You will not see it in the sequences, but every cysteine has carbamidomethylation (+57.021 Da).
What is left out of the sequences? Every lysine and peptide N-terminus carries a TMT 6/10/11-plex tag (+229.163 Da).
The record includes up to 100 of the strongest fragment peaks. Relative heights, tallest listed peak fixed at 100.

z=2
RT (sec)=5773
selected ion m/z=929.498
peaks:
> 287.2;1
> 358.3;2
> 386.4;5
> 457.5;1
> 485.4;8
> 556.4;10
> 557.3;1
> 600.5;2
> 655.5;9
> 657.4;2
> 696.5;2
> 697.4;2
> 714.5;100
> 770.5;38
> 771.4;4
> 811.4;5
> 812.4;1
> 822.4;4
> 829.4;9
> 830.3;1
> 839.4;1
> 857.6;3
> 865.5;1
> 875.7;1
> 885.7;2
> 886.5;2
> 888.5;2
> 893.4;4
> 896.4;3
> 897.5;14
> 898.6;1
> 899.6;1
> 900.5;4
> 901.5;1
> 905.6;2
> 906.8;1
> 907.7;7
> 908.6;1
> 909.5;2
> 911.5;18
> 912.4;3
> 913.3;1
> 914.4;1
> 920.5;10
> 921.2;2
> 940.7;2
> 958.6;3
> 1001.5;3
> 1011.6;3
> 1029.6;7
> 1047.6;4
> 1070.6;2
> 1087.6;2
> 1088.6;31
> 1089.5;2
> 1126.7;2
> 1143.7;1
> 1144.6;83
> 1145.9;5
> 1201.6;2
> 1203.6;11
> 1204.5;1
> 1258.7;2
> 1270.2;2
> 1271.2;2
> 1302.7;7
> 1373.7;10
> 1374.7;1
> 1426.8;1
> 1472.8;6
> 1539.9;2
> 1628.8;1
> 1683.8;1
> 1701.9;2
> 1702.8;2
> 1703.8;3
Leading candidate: GVVAVDSTAN(deam)GGPALGSR [99%]
Theoretical neutral mass: 1856.9795 Da
Cleavages seen: 13 of 17
Protein: Amino acid transporter (Slc1a5, Q5U647)
Species: Mus musculus
Precursor neutral mass: 1856.981 Da
Order not shown by the fragments: G1-V2, P13-A14, G16-R18
Identified fragments:
ion	m/z
y7	657.4
y8	714.5
y9	829.4
y10	900.5
y11	1001.5
y12	1088.6
y13	1203.6
y14	1302.7
y15	1373.7
y16	1472.8
b2	386.4
b4	556.4
b5	655.5
b6	770.5
b7	857.6
b8	958.6
b9	1029.6
b10	1144.6
b11	1201.6
b12	1258.7
b14	1426.8
b15	1539.9
y9-H2O	811.4
b8-H2O	940.7
b9-H2O	1011.6
a2	358.3
p-H2O²⁺	920.5
b4+i	557.3
b6+i	771.4
y9+i	830.3
y10+i	901.5
y12+i	1089.5
y13+i	1204.5
y15+i	1374.7

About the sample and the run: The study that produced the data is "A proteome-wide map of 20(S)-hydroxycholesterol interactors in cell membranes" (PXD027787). The sample comes from Mus musculus. Sample conditions: strain: NIH3T3; material: cell lysate; extract: biotinylated 20(S)-hydroxycholesterol probe pulldown; method: TMT6plex labelling, real-time search. Proteolysis: trypsin. Fragmentation technique: CID. Expect fragment mass errors of up to 0.5 m/z.